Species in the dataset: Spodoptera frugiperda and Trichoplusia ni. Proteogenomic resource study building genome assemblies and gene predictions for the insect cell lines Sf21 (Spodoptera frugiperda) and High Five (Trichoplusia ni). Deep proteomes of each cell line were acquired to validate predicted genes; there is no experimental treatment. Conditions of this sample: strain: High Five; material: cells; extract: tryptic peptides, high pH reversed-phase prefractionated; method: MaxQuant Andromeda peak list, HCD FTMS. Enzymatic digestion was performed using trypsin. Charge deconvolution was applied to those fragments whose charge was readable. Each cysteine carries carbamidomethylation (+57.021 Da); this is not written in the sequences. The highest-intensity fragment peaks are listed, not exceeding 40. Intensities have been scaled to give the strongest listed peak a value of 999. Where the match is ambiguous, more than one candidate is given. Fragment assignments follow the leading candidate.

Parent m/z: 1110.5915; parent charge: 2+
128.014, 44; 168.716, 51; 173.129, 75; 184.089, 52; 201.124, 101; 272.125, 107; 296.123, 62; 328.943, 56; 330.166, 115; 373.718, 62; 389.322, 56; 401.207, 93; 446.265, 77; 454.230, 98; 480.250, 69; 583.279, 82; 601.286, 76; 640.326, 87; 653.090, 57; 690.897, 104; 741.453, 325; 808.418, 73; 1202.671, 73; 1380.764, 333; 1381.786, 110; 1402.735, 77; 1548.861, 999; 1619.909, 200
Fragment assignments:
y4+	446.27
y7+ +PVV	741.45
y13+	1380.76
y13++	690.90
y15+ +PA	1548.86
y16+ +A	1619.91
b2+ +SI	201.12
b3+ +E	330.17
b4+ +A	401.21
b6+ +AE	601.29
b5-H2O+	454.23
b6-H2O+	583.28
a2+	173.13
int. EAA	272.13
int. PAPVD	480.25
Sequence: SIEAAEAPAPVDEAKPVVVEAK - highly likely, 90%
PTMs: none | Theoretical neutral mass: 2219.1685 Da | Mass error: -0.0 ppm | Explained intensity: 77% | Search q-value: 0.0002 | Protein match: Neurofilament heavy polypeptide-like (LOC113499990, A0A7E5W7G3) | Position in protein: 278-299 | Measured neutral mass: 2219.168 Da | Residues the ladder does not order: S1-I2, A5-E6, P8-A9, P10-K15, P16-V18, V19-K22